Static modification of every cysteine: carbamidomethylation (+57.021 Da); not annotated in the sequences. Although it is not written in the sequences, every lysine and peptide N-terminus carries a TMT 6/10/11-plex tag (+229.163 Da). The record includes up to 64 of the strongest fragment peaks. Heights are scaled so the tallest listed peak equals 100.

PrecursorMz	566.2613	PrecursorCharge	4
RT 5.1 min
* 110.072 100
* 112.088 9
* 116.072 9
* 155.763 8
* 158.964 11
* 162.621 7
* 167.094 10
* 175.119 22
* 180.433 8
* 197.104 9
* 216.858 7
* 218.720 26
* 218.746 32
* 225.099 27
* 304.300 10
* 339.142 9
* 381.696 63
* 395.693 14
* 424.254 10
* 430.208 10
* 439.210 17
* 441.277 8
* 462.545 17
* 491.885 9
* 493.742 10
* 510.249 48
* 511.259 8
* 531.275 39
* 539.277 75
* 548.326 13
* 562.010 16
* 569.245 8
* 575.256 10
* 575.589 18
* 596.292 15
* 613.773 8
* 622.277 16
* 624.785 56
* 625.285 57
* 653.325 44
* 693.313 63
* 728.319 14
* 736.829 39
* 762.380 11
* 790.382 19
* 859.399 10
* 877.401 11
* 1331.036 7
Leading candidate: GHDGGHSHGGDMSNRPVCR
Reliability: 0.99
PTMs: only the fixed ones | Theoretical neutral mass: 2261.0130 Da | Mass error: +1.4 ppm | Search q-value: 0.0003 | Organism: Rattus norvegicus | Observed mass: 2261.016 Da
Identified fragments:
| m/z | ion |
|---|---|
| 110.07 | immonium H |
| 112.09 | immonium R-NH3 |
| 175.12 | y1 |
| 197.10 | HS-CO internal |
| 225.10 | HS internal |
| 339.14 | GGHS internal |
| 395.69 | b6(2+) |
| 424.25 | b2 |
| 430.21 | b7-H2O(2+) |
| 439.21 | b7(2+) |
| 462.55 | y12(3+) |
| 510.25 | y8(2+) |
| 531.28 | y4 |
| 539.28 | b3 |
| 562.01 | parent-NH3(4+) |
| 575.26 | y16(3+) |
| 575.59 | y16(3+) isotope |
| 596.29 | b4 |
| 622.28 | b11(2+) |
| 624.79 | y11(2+) |
| 625.29 | y11(2+) isotope |
| 653.33 | b5 |
| 693.31 | y12(2+) |
| 728.32 | y13-NH3(2+) |
| 736.83 | y13(2+) |
| 790.38 | b6 |
| 859.40 | b7-H2O |

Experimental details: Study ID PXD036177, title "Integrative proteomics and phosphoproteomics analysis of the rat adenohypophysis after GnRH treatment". This sample is of Rattus norvegicus origin. Experimental condition: material: adenohypophysis; multiplexed conditions: negative control and GnRH (gonadorelin) treated. Peptides were generated by digestion with trypsin. The spectra come from Q Exactive HF, and fragmentation was by HCD.